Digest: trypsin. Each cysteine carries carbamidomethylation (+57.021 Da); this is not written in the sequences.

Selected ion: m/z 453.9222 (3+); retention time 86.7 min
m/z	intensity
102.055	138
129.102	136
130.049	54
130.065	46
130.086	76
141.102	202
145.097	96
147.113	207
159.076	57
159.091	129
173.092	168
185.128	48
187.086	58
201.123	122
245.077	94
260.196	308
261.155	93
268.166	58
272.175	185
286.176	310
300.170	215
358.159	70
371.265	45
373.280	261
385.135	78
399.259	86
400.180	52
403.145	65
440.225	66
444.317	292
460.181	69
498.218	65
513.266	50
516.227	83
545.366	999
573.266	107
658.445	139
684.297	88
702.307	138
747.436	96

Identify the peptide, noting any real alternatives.
  LWSADEITALLK [near certain, 99%]

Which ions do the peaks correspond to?
- 102.06: immonium E
- 129.10: y1-H2O
- 130.09: y1-NH3
- 145.10: internal TA-CO
- 147.11: y1
- 159.08: internal SA
- 159.09: immonium W
- 173.09: internal TA
- 185.13: internal AL
- 245.08: internal DE
- 260.20: y2
- 268.17: internal ITA-H2O
- 272.18: a2
- 286.18: internal ITA
- 300.17: b2
- 358.16: internal DEI
- 373.28: y3
- 399.26: internal ITAL
- 403.15: internal SADE
- 440.23: b4-H2O
- 444.32: y4
- 460.18: internal WSAD
- 545.37: y5
- 573.27: b5
- 658.45: y6
- 684.30: b6-H2O
- 702.31: b6

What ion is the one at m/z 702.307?
The ion b6 accounts for m/z 702.307: the first 6 residues (LWSADE), charge 1+.

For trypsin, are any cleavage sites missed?
Missed sites: 0.

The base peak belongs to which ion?
That peak, m/z 545.366, is y5: the last 5 residues (TALLK), charge 1+.